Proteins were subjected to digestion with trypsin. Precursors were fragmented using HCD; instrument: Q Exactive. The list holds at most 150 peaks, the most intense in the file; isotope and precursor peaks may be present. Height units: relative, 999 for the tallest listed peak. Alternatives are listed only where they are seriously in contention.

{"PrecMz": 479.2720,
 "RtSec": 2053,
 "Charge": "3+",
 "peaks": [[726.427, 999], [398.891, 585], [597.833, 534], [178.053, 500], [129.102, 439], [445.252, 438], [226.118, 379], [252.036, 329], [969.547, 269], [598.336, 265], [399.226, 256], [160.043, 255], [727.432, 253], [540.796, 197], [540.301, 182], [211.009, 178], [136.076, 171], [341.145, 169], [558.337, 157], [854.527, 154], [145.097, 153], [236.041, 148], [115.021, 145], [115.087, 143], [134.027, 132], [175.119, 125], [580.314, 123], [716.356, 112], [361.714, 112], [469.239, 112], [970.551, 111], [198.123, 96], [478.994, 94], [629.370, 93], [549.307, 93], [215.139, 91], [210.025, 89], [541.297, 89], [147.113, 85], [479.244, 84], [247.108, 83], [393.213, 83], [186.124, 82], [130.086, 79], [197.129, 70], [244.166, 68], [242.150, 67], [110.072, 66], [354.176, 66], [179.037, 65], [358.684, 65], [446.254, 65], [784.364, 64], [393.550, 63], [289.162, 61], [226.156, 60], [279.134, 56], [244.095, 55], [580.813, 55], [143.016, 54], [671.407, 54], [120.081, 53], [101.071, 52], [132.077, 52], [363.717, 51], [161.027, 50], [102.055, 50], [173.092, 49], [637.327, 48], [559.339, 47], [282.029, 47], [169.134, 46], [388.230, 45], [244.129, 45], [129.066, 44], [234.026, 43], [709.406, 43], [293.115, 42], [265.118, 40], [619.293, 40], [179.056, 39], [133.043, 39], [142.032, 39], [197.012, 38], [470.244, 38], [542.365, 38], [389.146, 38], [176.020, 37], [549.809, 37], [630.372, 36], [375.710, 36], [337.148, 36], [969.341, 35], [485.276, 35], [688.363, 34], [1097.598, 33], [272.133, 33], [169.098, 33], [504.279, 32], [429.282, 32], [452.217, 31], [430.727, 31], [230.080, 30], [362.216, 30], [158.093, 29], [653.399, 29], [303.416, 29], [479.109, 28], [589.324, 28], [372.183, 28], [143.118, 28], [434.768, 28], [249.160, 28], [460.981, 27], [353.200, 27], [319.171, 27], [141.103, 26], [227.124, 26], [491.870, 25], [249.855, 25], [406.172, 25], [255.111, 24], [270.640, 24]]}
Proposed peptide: AGIPQDKPALGVNR, probability 99%
Chemical formula: C62H106N20O19; Bonds covered: 12 of 13; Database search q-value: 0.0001; Neutral mass: 1434.794 Da; Order taken from the database: A1-G2
Fragment assignments: {"101.071": "a2", "129.066": "b2", "158.093": "y1-NH3", "175.119": "y1", "242.150": "b3", "272.133": "y2-NH3", "289.162": "y2", "341.145": "internal PQD", "363.717": "y7++", "388.230": "y3", "398.891": "y11+++", "399.226": "y11+++ 13C", "445.252": "y4", "446.254": "y4 13C", "469.239": "internal PQDK", "470.244": "internal PQDK 13C", "485.276": "y9++", "540.301": "y10-H2O++", "540.796": "y10-NH3++", "541.297": "y10-NH3++ 13C", "549.307": "y10++", "549.809": "y10++ 13C", "558.337": "y5", "559.339": "y5 13C", "589.324": "y11-NH3++", "597.833": "y11++", "598.336": "y11++ 13C", "629.370": "y6", "630.372": "y6 13C", "637.327": "internal PQDKPA", "726.427": "y7", "727.432": "y7 13C", "854.527": "y8", "969.547": "y9", "970.551": "y9 13C", "1097.598": "y10"}